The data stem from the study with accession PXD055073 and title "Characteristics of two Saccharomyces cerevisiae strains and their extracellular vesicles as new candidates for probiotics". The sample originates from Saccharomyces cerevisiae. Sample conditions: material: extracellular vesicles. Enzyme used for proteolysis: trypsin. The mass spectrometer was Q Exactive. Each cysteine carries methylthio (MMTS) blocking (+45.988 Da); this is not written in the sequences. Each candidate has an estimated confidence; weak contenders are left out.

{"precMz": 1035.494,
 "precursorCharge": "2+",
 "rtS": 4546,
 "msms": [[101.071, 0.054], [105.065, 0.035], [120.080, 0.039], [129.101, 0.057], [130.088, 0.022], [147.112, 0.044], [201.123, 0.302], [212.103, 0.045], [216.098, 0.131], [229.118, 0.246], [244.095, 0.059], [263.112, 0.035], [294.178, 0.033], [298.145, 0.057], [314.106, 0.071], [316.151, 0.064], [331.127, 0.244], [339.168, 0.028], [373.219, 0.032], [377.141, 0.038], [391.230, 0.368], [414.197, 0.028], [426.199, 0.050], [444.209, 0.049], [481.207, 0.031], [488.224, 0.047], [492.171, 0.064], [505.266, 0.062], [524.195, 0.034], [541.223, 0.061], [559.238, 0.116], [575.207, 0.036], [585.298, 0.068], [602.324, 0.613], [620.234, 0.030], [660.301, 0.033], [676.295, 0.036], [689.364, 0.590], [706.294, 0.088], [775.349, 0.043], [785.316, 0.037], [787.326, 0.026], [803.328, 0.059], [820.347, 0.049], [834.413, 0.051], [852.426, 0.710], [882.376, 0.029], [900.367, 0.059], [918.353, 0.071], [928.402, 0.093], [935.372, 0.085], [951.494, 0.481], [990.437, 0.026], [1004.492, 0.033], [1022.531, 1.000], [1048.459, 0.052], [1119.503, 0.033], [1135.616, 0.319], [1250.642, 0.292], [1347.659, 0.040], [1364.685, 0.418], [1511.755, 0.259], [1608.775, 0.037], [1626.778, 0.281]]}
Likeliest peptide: DLSQDFNDIAVYSPNPFK - 0.99
Elemental formula: C94H136N22O31
Explained intensity: 88%
Bonds covered: 15 of 17
Fragment annotation: Imm-Q (101.071), Imm-F (120.080), y1-H2O (129.101), y1-NH3 (130.088), y1 (147.112), a2 (201.123), internal PN (212.103), internal SQ (216.098), b2 (229.118), internal QD (244.095), y2 (294.178), b3 (316.151), internal SQD (331.127), y3 (391.230), internal NDIA (414.197), b4-H2O (426.199), b4 (444.209), internal DFND (492.171), b5-H2O (541.223), b5 (559.238), y5-NH3 (585.298), y5 (602.324), y6 (689.364), b7-NH3 (803.328), b7 (820.347), y7-H2O (834.413), y7 (852.426), b8-NH3 (918.353), b8 (935.372), y8 (951.494), y9 (1022.531), b9 (1048.459), b10 (1119.503), y10 (1135.616), y11 (1250.642), y12-NH3 (1347.659), y12 (1364.685), y13 (1511.755), y14-H2O (1608.775), y14 (1626.778)